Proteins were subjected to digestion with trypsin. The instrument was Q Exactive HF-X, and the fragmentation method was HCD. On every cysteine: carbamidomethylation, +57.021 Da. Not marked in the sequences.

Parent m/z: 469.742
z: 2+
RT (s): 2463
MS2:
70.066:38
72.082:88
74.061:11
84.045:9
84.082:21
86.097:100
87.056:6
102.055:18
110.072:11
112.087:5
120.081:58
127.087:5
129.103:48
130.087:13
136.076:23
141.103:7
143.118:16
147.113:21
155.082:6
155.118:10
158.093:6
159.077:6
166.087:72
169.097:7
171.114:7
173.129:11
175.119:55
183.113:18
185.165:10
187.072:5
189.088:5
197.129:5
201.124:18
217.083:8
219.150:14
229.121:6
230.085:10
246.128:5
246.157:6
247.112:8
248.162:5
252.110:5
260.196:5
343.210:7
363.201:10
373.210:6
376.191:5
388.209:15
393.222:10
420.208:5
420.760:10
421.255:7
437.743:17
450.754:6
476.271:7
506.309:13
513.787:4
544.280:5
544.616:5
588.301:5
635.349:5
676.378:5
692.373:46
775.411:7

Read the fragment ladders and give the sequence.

Converting the precursor at m/z 469.742 (2+) to neutral mass gives 937.469 Da.

Reading from the C-terminal end, the y series starts at water plus a proton (19.018):
y1 175.119: +156.101 = R
y2 246.157: +71.038 = A
y3 393.222: +147.065 = F
y4 506.309: +113.087 = L/I
y5 635.349: +129.040 = E
y6 692.373: +57.024 = G
Last y ion to MH+: 246.10 = a mass that would fit M(+15.99) + V

Partial sequence: <gap 246.10>GELFAR. Read L as L or I.

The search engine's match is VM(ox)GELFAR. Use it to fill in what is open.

The gap of 246.10 is VM(ox), calculated 246.104.
Its calculated mass is 937.469 Da, and the precursor gives 937.469.

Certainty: confident, 99%
Annotation:
y1	175.119
y2	246.157
y3	393.222
y4	506.309
y5	635.349
y6	692.373
y7^2	420.208
b2	247.112
y1-NH3	158.093
y7-CH4SO	775.411
y7-CH4SO^2	388.209
b2-CH4SO	183.113
p-CH4SO^2	437.743
internal GE-CO	159.077
internal GE	187.072
Imm-V	72.082
Imm-E-H2O	84.045
Imm-L/I	86.097
Imm-E	102.055
Imm-R-NH3	112.087
Imm-F	120.081